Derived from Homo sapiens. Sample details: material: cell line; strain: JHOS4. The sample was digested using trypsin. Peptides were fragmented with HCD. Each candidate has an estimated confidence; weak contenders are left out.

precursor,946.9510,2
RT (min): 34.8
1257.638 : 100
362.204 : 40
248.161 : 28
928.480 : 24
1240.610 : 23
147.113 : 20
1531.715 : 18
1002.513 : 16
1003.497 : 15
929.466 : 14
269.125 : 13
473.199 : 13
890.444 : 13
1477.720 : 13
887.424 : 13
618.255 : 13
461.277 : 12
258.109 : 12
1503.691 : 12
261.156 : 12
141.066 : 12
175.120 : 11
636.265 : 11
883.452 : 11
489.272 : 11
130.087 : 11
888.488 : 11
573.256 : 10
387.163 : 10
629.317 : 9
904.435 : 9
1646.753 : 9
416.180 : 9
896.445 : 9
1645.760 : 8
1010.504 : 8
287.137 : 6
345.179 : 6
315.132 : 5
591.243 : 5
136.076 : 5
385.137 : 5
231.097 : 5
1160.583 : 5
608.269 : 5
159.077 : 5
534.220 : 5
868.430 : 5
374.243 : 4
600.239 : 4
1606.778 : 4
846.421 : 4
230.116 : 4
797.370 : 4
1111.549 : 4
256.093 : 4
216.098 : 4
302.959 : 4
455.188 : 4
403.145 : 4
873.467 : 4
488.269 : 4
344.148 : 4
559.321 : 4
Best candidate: GTQEGYPGGRPTC[Carbamidomethyl]AVNTK (0.99)
Modifications: carbamidomethylation on C13
Theoretical neutral mass: 1891.8847 Da
Protein: Protein Shroom3 (SHROOM3, Q8TF72)
Organism: Homo sapiens
Observed mass: 1891.887 Da
Stretches of unproven order: G1-T2, G8-R10, P11-A14
Peak labels:
ion	m/z
y1-17	130.09
immonium Y	136.08
b2-18	141.07
y1	147.11
b2	159.08
int(NT)	216.10
int(TQ)	230.12
y2	248.16
int(QE)	258.11
b3-18	269.13
b3	287.14
int(QEG)	315.13
y3-17	345.18
y3	362.20
b4	416.18
b5-18	455.19
y4	461.28
b5	473.20
a6	608.27
b6-18	618.26
y12^2	629.32
b6	636.27
y8	890.44
y11	1160.58
y12-17	1240.61
y12	1257.64
y14	1477.72
b15	1531.72
y15	1606.78
b16	1645.76
b16 13C	1646.75